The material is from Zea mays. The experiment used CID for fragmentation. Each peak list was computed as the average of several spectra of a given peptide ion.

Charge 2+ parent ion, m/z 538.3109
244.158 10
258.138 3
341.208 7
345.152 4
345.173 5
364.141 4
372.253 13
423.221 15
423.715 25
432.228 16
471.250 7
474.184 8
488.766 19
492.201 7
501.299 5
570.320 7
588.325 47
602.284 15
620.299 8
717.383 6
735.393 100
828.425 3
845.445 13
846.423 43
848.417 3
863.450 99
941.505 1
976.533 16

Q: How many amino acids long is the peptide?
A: It contains 9 residues.

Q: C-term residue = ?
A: Lysine, symbol K.

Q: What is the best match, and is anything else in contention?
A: VIQFSEKPK (prob. 0.99)

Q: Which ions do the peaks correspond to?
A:
ion	m/z
y2+	244.158
y3+	372.253
y4+	501.299
y5+	588.325
y6+	735.393
y7+	863.450
y7++	432.228
y8+	976.533
y8++	488.766
b3+	341.208
y5-H2O+	570.320
y6-H2O+	717.383
y7-H2O+	845.445
y7-NH3+	846.423
y7-H2O++	423.221
y7-NH3++	423.715
b4-NH3+	471.250
int. EK	258.138
int. SEK	345.173
int. FSE	364.141
int. QFSE	492.201

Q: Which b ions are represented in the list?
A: b3.

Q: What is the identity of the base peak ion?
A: Identity of m/z 735.393: y6+ - the last 6 residues (FSEKPK), charge 1+.

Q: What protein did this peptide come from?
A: Glucose-1-phosphate adenylyltransferase large subunit 2, chloroplastic/amyloplastic (AGP2, P55234), residues 262 to 270.

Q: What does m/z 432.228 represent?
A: m/z 432.228 is assigned as y7++, that is, the last 7 residues (QFSEKPK), charge 2+.